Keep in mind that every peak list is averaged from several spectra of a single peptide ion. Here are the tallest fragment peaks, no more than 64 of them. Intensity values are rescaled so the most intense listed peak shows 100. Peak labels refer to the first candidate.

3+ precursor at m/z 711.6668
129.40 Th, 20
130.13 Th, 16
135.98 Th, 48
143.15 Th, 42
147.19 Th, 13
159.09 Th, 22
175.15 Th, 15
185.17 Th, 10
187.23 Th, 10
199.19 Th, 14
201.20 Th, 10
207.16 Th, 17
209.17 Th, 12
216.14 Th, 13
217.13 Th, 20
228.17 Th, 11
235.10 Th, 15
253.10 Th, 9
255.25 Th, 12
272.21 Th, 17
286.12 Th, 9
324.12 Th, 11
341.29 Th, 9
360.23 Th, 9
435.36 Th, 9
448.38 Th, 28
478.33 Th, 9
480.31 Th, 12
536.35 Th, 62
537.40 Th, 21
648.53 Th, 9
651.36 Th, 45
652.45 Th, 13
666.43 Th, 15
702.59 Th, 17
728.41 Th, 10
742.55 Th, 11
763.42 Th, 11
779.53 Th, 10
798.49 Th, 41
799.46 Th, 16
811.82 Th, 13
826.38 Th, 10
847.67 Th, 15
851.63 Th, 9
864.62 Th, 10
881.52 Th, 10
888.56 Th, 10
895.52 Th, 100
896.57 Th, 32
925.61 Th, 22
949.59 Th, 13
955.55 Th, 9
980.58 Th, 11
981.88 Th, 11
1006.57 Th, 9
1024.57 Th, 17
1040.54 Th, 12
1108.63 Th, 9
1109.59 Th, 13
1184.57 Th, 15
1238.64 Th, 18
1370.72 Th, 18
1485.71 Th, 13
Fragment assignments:
imm(Y) 135.98
a2 143.15
imm(W) 159.09
y1 175.15
y2-17 255.25
y2 272.21
b4 341.29
y3 435.36
y7^2 448.38
y4 536.35
y4+i 537.40
b7 648.53
y5 651.36
y5+i 652.45
b8 763.42
y6 798.49
y12^2 811.82
y13^2 847.67
y7 895.52
y7+i 896.57
y15^2 925.61
b9 949.59
y16^2 981.88
y8-18 1006.57
y8 1024.57
b10 1109.59
y9 1184.57
b11 1238.64
y10 1370.72
y11 1485.71
Ranked matches:
- GLLGVAHDWC(cam)EPFDTYPR (99%)
PTMs: carbamidomethylation on C10; Chemical formula: C97H137N25O28S; Calculated mass: 2131.9786 Da; Residues whose order the peaks leave open: G1-L2

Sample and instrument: The biological source of the sample is Zea mays. Fragmentation: HCD. MS2 resolution: low (0.5 m/z tolerance).